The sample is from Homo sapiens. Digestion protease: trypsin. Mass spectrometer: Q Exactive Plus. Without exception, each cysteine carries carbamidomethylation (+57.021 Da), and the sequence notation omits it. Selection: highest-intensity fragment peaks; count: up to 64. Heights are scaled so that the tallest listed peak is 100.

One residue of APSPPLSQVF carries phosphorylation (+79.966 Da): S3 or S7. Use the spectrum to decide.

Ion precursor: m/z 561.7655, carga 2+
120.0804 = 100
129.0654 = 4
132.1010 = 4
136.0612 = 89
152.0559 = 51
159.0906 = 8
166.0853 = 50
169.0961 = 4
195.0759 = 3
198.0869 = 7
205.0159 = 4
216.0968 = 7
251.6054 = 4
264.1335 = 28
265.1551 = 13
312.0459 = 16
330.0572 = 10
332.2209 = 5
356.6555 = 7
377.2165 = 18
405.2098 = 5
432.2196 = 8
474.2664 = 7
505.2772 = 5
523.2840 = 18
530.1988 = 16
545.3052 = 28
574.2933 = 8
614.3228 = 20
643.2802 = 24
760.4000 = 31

S3 carries the modification: APS[+79.9663]PPLSQVF. It is S3, and not S7, that fits b(5) at 530.1988 and b(6) at 643.2802.

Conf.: 98%
Assignments: {"y(1) +F": 166.0853, "y(2) +V": 265.1551, "b(2) +AP": 169.0961, "b(5) +S[+79.9663]PP": 530.1988, "b(6) +L": 643.2802, "b(5)-98": 432.2196, "b(6)-98": 545.3052, "b(8)-98": 760.4000, "internal SQ-18": 198.0869, "internal SQ": 216.0968, "internal PPLSQ": 523.2840, "immonium F": 120.0804}